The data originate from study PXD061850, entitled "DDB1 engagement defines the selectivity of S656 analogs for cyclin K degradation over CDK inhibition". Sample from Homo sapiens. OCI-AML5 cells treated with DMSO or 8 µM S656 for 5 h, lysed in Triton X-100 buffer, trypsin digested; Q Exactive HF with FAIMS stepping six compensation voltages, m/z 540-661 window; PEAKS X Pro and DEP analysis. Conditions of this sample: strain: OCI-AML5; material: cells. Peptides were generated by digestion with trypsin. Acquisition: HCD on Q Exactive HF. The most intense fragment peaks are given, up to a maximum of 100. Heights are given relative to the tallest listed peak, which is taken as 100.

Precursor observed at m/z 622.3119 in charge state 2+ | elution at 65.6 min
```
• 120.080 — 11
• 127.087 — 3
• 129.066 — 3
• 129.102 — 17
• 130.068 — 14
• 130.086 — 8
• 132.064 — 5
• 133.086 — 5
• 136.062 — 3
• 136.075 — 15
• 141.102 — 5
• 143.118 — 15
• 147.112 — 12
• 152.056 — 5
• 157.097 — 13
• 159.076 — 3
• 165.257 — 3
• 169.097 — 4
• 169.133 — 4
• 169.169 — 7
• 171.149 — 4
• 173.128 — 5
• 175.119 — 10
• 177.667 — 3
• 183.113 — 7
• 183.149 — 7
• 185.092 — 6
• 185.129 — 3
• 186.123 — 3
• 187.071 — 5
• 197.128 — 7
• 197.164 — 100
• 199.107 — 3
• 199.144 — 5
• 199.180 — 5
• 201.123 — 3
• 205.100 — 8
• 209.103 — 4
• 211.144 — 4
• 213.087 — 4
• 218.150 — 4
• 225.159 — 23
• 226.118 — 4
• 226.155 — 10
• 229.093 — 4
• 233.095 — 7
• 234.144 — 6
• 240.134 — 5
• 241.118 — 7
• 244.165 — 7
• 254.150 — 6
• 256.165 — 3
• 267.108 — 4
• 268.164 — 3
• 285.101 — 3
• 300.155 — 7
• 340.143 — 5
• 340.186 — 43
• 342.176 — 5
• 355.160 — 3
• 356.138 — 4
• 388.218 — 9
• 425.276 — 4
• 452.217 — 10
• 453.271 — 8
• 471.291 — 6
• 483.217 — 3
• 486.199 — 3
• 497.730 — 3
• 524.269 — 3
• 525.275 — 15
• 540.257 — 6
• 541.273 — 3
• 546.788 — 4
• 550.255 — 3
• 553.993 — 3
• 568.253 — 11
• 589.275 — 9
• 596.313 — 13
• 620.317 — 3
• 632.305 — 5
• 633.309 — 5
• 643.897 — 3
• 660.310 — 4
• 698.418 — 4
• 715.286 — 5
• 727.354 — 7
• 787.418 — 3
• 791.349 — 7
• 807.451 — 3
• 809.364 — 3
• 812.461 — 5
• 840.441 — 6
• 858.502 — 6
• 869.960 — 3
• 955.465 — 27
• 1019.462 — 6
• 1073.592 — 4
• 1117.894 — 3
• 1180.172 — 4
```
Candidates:
  [+26.0157]-VVDLMAHM[+15.9949]ASK [0.90]
Mods: an acetaldehyde adduct on the N-terminus and oxidation on M8
Share of listed intensity explained: 47%
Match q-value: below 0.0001
Protein: Glyceraldehyde-3-phosphate dehydrogenase (GAPDH, P04406)
Protein's organism: Homo sapiens
Fragment assignments:
  197.164 a_2
  340.186 b_3
  955.465 y_9-CH4SO
  225.159 b_2
  129.102 y_1-H2O
  525.275 y_5-CH4SO
  596.313 y_6-CH4SO
  147.112 y_1
  452.217 y_4
  388.218 y_4-CH4SO
  589.275 y_5
  453.271 b_4
  130.086 y_1-NH3
  791.349 y_7
  727.354 y_7-CH4SO
  540.257 b_10-H2O++
  1019.462 y_9
  840.441 y_8-CH4SO
  234.144 y_2
  340.143 internal MAH
  660.310 y_6
  356.138 internal AHM[+15.9949]
  425.276 a_4